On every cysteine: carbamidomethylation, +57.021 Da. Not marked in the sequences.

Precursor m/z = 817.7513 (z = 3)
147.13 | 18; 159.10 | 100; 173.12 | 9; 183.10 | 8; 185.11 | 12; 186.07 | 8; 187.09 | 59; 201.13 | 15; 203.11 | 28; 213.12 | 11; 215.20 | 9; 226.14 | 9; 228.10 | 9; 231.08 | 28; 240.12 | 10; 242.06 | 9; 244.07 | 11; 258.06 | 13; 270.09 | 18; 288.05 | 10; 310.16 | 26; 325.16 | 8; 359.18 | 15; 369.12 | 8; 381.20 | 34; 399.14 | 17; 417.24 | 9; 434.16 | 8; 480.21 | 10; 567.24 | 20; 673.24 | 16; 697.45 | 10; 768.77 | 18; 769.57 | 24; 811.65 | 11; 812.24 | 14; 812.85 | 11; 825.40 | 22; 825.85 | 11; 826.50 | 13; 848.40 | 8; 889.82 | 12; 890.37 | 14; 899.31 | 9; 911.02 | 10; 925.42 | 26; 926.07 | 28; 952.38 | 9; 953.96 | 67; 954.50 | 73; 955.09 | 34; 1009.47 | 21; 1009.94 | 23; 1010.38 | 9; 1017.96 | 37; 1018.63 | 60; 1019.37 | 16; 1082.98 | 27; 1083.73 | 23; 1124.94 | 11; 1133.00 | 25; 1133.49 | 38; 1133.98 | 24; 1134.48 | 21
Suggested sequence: SVTEQGAELSNE[Methyl]ERNLLSVAYK, probability 30%; else SVTEQGAELSNEE[Methyl]RNLLSVAYK, probability 30%; else SVTEQGAELSNEER[Methyl]NLLSVAYK, probability 25%
Localization is not certain.
Species: Homo sapiens
Peak identities for the first candidate: y1 = 147.13; y2 = 310.16; y3 = 381.20; y4 = 480.21; y5 = 567.24; y14(2+) = 825.40; y16(2+) = 925.42; y17(2+) = 954.50; y18(2+) = 1017.96; y20(2+) = 1133.49; b2 = 187.09; b3 = 288.05; b4 = 417.24; b7 = 673.24; b3-18 = 270.09; b4-18 = 399.14; a2 = 159.10

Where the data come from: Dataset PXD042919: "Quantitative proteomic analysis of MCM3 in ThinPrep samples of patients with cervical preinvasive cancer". Organism: Homo sapiens. Proteins were digested with trypsin. Fragment masses are of low resolution, good to about 0.5 m/z.